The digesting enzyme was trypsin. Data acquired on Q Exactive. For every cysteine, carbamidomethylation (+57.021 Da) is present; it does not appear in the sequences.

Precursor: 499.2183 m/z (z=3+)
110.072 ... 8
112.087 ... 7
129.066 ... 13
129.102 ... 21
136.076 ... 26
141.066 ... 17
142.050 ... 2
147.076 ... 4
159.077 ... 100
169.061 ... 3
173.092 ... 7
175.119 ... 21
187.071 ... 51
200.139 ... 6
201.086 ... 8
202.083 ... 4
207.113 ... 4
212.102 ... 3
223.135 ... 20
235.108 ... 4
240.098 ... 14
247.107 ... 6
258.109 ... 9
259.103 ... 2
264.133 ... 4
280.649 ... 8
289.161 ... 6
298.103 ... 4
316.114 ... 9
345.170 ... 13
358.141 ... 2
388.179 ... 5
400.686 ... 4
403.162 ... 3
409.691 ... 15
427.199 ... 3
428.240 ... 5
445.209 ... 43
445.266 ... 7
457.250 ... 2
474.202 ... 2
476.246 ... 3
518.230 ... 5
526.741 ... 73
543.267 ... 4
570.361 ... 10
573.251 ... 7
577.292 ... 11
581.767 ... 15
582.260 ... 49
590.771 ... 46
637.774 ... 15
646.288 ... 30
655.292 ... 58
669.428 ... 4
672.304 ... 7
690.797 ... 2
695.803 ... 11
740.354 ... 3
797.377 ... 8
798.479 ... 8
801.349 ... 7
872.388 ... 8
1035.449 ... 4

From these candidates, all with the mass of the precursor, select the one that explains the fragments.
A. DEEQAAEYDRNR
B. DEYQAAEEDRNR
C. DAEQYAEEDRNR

Option: C; peptide: DAEQYAEEDRNR. Matched b and y ions by option: 6 for A, 9 for B and 13 for C.

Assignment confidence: high, 99%
Peak identities:
m/z 112.087: immonium R-NH3
m/z 136.076: immonium Y
m/z 159.077: a2+
m/z 169.061: b2-H2O+
m/z 173.092: internal AE-CO
m/z 175.119: y1+
m/z 187.071: b2+
m/z 201.086: internal AE
m/z 207.113: internal YA-CO
m/z 223.135: y3++
m/z 235.108: internal YA
m/z 240.098: internal EQ-H2O
m/z 258.109: internal EQ
m/z 280.649: y4++
m/z 289.161: y2+
m/z 298.103: b3-H2O+
m/z 316.114: b3+
m/z 345.170: y5++
m/z 400.686: y6-H2O++
m/z 409.691: y6++
m/z 428.240: y3-NH3+
m/z 445.209: y7++
m/z 445.266: y3+
m/z 518.230: y8-NH3++
m/z 526.741: y8++
m/z 543.267: y4-NH3+
m/z 581.767: y9-H2O++
m/z 582.260: y9-NH3++
m/z 590.771: y9++
m/z 646.288: y10-H2O++
m/z 655.292: y10++
m/z 672.304: y5-NH3+
m/z 801.349: y6-NH3+
m/z 872.388: y7-NH3+
m/z 1035.449: y8-NH3+
Probably co-isolated: SNGYTVSDR/2 at m/z 499.73, with b2+ 202.083, b3+ 259.103, y4+ 476.246, y5+ 577.292, y6+ 740.354, y7+ 797.377